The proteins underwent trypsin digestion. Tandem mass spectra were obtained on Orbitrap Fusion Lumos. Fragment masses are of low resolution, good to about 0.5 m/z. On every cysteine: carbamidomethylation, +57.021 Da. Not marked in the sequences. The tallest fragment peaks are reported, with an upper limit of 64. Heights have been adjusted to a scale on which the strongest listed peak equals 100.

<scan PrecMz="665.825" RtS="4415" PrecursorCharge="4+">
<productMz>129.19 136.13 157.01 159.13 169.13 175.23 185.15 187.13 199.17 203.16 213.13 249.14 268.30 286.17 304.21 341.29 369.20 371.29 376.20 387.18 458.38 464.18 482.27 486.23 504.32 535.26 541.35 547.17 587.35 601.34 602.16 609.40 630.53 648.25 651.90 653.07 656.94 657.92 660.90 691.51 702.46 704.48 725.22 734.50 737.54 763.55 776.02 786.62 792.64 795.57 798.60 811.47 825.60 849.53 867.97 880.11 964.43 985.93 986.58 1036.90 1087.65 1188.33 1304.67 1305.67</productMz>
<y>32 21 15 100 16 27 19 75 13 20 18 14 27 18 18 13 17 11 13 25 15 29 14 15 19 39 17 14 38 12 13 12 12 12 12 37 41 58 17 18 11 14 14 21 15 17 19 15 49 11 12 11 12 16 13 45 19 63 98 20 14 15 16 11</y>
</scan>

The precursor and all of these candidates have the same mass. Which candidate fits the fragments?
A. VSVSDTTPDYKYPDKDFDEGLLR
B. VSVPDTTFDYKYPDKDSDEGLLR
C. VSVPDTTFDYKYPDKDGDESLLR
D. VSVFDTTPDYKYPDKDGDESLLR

Selected: A, VSVSDTTPDYKYPDKDFDEGLLR. Matched b and y ions by option: 24 for A, 13 for B, 9 for C and 9 for D.

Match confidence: near certain, 99%
Peak assignments: 136.13 is imm(Y), 159.13 is a2, 169.13 is b2-18, 175.23 is y1, 187.13 is b2, 286.17 is b3, 458.38 is y4, 587.35 is y5, 653.07 is y11^2+, 657.92 is y16^3+, 691.51 is y17^3+, 702.46 is y6, 725.22 is y18^3+ or y12-18^2+, 734.50 is y12^2+, 763.55 is y19^3+, 776.02 is b14-18^2+, 792.64 is y20^3+, 798.60 is y13^2+, 825.60 is y21^3+, 849.53 is y7, 880.11 is y14^2+, 964.43 is y8, 985.93 is y16^2+, 1036.90 is y17^2+, 1188.33 is y20^2+, 1304.67 is y11, 1305.67 is y11 isotope